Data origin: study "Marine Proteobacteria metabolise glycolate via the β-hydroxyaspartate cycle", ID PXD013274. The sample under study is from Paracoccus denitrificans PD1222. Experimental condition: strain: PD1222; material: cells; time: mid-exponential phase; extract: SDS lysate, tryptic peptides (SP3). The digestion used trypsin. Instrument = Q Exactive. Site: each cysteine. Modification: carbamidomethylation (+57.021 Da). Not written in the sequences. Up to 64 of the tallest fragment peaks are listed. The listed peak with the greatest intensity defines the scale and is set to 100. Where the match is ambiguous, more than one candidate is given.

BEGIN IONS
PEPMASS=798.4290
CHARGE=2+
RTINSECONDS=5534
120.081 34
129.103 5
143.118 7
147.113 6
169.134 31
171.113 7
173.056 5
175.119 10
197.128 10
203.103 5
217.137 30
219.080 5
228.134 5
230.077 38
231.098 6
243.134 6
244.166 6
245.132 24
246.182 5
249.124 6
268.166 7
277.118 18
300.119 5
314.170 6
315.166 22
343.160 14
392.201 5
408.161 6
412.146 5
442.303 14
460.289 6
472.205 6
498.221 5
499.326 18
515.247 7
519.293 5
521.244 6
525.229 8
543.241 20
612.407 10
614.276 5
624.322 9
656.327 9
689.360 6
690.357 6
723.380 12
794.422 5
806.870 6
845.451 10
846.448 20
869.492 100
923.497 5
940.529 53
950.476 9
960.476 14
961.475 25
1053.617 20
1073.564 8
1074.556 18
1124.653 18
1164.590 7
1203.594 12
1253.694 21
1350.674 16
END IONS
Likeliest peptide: DGGIEALAPCLGPVVK
Confidence: 0.99
Alternative assignments: -
Modified residues: only the fixed ones
Elemental formula: C70H118N18O22S
Error: +2.9 ppm
Matched intensity: 59%
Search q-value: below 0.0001
Protein: UDP-N-acetylmuramoylalanine--D-glutamate ligase (murD, A1AZK7)
Location: 377-392
Measured neutral mass: 1594.843 Da
Explained peaks:
  147.11 y1
  246.18 y2
  442.30 y4
  499.33 y5
  612.41 y6
  869.49 y8
  940.53 y9
  1053.62 y10
  1124.65 y11
  1253.69 y12
  173.06 b2
  230.08 b3
  343.16 b4
  472.21 b5
  543.24 b6
  656.33 b7
  1350.67 b14
  129.10 y1-H2O
  923.50 y9-NH3
  525.23 b6-H2O
  315.17 a4
  515.25 a6
  143.12 internal GI-CO
  169.13 internal PV-CO
  171.11 internal GI
  197.13 internal PV
  228.13 internal GGI
  243.13 internal IE
  268.17 internal LGP
  314.17 internal IEA
  624.32 internal PCLGPV